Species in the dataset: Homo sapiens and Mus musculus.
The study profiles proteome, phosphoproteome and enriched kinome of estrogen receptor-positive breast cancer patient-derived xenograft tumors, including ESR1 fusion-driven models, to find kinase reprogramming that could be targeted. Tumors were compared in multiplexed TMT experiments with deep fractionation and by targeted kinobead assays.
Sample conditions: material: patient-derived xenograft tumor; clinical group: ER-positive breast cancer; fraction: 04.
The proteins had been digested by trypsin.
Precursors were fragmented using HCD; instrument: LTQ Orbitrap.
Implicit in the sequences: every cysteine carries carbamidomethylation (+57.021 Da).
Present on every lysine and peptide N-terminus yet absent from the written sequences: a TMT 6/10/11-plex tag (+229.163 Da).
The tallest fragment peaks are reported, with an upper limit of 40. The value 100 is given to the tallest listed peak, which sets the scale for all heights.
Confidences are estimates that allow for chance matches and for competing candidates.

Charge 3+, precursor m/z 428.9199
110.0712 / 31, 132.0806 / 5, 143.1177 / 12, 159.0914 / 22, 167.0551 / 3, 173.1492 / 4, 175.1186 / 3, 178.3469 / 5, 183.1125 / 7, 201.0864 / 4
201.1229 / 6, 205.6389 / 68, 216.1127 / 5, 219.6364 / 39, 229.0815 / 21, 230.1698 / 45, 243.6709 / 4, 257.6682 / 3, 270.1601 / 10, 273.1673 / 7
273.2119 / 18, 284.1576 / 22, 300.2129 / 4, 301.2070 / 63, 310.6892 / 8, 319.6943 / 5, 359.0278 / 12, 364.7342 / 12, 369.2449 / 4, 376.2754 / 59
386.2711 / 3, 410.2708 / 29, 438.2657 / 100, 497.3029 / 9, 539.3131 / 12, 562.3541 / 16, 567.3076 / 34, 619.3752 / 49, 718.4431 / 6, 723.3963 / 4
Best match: AHEVGWK
Certainty: 99%
Mods: only the fixed ones; Monoisotopic mass: 1283.7392 Da; Matched intensity: 72%; Bonds covered: 6 of 6; Precursor neutral mass: 1283.738 Da; Peptide ends: one end was not made by the enzyme; Order not shown by the fragments: none
Peak annotations: 110.0712 [imm. H], 159.0914 [imm. W], 219.6364 [b2^2], 230.1698 [whole tag], 273.1673 [y2-NH3^2], 273.2119 [a1], 284.1576 [b3^2], 301.2070 [b1], 376.2754 [y1], 410.2708 [a2], 438.2657 [b2], 539.3131 [a3], 562.3541 [y2], 567.3076 [b3], 619.3752 [y3], 718.4431 [y4], 723.3963 [b5]